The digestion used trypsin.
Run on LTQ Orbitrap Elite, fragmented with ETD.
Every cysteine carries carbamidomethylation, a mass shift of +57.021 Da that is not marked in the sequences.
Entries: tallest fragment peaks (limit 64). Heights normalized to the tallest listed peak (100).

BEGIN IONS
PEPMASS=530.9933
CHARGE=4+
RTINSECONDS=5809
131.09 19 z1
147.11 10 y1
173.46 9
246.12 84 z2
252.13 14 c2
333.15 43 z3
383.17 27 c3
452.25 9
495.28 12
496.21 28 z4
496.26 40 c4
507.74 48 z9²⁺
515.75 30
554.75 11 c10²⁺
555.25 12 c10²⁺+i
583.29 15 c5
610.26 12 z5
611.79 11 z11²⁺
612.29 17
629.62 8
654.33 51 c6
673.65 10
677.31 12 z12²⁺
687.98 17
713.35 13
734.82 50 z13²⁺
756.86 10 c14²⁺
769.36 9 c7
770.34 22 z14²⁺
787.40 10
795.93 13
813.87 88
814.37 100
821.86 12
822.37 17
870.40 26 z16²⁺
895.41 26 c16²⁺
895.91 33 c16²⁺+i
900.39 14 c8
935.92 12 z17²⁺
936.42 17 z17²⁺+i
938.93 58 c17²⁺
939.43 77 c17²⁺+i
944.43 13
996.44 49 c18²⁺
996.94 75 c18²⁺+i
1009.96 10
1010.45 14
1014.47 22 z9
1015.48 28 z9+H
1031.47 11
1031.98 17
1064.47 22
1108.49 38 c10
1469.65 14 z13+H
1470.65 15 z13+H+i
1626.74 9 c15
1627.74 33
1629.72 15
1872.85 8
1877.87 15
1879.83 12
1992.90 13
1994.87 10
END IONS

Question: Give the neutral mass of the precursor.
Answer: Neutral mass = 4 × (m/z − 1.00728) = 2119.944 Da.

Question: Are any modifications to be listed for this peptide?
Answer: Nope.

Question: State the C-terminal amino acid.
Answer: K = lysine.

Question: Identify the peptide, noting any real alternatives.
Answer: SFMISADMAHAVHPNYSDK (confident)

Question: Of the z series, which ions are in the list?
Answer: z1, z2, z3, z4, z5, z9, z11, z12, z13, z14, z16 and z17.

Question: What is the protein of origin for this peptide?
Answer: Aspartyl aminopeptidase (Dnpep, Q9Z2W0), residues 338 to 356; the same sequence is also encoded elsewhere (other genes: 1).